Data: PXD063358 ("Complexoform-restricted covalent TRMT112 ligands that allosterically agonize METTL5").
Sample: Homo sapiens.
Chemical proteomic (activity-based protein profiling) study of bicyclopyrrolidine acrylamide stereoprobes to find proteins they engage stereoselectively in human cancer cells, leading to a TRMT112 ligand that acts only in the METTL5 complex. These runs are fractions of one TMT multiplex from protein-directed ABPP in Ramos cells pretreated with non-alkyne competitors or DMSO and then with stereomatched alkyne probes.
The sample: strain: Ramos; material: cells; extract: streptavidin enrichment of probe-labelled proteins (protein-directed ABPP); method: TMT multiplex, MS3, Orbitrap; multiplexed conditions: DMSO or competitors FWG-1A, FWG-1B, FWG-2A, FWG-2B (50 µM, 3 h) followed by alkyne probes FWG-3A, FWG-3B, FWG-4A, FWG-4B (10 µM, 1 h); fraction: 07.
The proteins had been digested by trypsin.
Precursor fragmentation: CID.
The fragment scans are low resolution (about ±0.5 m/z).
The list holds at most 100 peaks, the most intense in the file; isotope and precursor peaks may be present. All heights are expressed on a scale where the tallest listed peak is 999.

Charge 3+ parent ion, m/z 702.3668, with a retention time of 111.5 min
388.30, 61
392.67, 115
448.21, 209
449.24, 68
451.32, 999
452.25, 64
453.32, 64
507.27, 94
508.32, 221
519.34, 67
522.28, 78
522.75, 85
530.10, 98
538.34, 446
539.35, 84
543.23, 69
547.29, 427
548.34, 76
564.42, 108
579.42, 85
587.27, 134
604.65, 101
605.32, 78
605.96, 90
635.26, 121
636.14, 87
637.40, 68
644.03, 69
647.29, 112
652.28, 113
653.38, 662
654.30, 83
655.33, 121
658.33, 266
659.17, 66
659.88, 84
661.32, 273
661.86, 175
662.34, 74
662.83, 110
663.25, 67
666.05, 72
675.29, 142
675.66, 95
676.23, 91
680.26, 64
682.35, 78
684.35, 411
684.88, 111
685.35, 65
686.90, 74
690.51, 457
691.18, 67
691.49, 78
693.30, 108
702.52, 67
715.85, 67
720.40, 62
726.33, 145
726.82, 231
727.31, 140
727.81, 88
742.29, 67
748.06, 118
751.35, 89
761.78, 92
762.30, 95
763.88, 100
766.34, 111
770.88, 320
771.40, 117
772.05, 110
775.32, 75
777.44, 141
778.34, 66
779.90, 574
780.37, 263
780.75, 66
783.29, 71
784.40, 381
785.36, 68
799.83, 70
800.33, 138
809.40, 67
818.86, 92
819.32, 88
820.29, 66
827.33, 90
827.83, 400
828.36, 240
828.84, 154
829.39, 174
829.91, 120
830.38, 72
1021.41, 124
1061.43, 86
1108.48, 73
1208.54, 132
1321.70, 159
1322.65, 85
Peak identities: 451.32 (y1+ +K(+304.21)); 538.34 (y2+ +S); 653.38 (y3+ +D); 784.40 (y4+ +M); 392.67 (y4++); 715.85 (y10++); 751.35 (y11++ +A); 779.90 (y12++ +G); 448.21 (b4+); 547.29 (b5+ +V); 675.29 (b7+ +GA); 1061.43 (b11+); 1208.54 (b12+ +F); 1321.70 (b13+ +I); 661.32 (b13++); 726.82 (b14++ +M); 827.83 (b16++ +DS); 770.88 (y12-H2O++); 658.33 (b7-NH3+); 652.28 (b13-H2O++); 775.32 (b15-H2O++); 818.86 (b16-H2O++); 519.34 (a5+); 587.27 (b6-NH3+ or y7++); 452.25 (y1+ iso1); 539.35 (y2+ iso1); 548.34 (b5+ iso1); 654.30 (y3+ iso1); 659.17 (b7-NH3+ iso1); 785.36 (y4+ iso1); 1322.65 (b13+ iso1)
Top candidate: AVNYVGAGTVEFIMDSK(+304.21)
Certainty: firm
Formula: C88[13C]7H150N20[15N]2O29S; Monoisotopic mass: 2104.0835 Da; Explained intensity: 48%; Backbone bonds with an ion: 10 of 16; Protein: Methylcrotonoyl-CoA carboxylase subunit alpha, mitochondrial (MCCC1, Q96RQ3); Organism: Homo sapiens; Residues the ladder does not order: A1-Y4, G8-E11